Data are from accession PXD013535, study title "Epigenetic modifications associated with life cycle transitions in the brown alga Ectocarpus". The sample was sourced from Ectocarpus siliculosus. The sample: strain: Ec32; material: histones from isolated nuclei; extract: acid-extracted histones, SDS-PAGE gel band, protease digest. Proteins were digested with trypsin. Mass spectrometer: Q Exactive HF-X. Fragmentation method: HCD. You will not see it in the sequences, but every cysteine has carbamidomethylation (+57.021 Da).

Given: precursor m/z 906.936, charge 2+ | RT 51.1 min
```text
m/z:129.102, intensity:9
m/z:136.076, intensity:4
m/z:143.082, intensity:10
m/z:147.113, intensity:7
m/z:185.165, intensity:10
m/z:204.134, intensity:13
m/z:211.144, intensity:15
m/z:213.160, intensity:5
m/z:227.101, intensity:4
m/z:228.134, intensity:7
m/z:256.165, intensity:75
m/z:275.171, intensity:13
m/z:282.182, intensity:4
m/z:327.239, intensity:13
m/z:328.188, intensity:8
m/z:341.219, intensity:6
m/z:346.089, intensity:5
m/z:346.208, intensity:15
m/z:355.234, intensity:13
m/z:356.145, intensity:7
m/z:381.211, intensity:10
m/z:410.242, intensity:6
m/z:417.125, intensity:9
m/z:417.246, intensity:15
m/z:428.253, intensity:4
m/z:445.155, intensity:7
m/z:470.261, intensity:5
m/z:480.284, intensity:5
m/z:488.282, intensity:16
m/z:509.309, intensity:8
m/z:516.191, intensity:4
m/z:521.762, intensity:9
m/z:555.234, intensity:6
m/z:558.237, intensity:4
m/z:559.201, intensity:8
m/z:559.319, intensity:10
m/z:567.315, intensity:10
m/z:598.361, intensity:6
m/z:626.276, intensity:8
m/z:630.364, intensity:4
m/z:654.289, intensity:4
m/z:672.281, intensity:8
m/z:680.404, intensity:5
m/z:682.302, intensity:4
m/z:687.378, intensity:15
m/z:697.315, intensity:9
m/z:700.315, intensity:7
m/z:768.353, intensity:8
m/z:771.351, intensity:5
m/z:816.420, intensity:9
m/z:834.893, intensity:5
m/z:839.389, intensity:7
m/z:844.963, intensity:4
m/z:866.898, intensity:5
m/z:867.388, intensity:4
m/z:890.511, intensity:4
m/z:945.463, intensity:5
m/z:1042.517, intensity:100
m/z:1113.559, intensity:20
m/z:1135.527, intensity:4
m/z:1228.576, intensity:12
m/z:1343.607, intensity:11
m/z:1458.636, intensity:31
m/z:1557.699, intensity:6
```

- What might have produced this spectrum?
  AALVDDDAPEEGAAAAAAGK
Estimated confidence: near certain

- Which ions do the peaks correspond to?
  {"y1": 147.113, "y2": 204.134, "y3": 275.171, "y4": 346.208, "y5": 417.246, "y6": 488.282, "y7": 559.319, "y9": 687.378, "y10": 816.420, "y11": 945.463, "y12": 1042.517, "y12²⁺": 521.762, "y13": 1113.559, "y14": 1228.576, "y15": 1343.607, "y16": 1458.636, "y17": 1557.699, "b2": 143.082, "b3": 256.165, "b4": 355.234, "b5": 470.261, "b7": 700.315, "b8": 771.351, "y1-H2O": 129.102, "b7-H2O": 682.302, "a4": 327.239, "internal-LV-CO": 185.165, "internal-LV": 213.160, "internal-PE": 227.101, "internal-LVD": 328.188, "internal-DDD": 346.089, "internal-PEE": 356.145, "internal-DDDA": 417.125, "internal-VDDD": 445.155}